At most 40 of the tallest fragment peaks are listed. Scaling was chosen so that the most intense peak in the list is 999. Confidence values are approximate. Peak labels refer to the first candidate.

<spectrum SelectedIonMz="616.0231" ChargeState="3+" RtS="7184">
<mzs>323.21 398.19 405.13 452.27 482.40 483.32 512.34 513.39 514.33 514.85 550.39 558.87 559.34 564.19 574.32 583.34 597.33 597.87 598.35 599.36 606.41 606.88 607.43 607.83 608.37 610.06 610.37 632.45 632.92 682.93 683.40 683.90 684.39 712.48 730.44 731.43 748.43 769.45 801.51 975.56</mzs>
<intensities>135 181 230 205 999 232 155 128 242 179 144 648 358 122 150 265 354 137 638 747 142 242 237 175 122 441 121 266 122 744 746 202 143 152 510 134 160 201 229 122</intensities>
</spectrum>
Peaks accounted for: 482.40: y4, 483.32: y4 M+1, 514.33: b8-H2O(2+), 558.87: b9(2+), 574.32: b3, 583.34: y5, 610.06: p-H2O(3+), 632.45: b10(2+), 682.93: b11(2+), 730.44: y6, 748.43: b5, 801.51: y7
Match: [+304.2054]-GVLSSPSLAFTPPIR (good)
Formula: C78[13C]7H140N21[15N]O23 | Calculated mass: 1845.0667 Da | Precursor error: -10.4 ppm | Backbone bonds with an ion: 6 of 14 | From protein: Nucleoporin NUP35 (Nup35, Q68FY1) | Residues: 254-268 | Observed mass: 1845.047 Da | Order taken from the database: G1-L3, P6-L8, P12-R15

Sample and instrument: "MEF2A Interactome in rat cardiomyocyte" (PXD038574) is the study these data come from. The specimen is from Rattus norvegicus. Experimental condition: strain: Sprague Dawley; material: primary neonatal cardiomyocytes; treatment: anti-Flag immunoprecipitation; medium: DMEM/F12 with 10% fetal bovine serum; mixed conditions: 3 Flag-MEF2A transfected and 3 non-transfected control IPs. The proteins were cleaved with trypsin. Recorded with CID fragmentation (instrument: Orbitrap Fusion). Fragment m/z values are accurate only to about 0.5.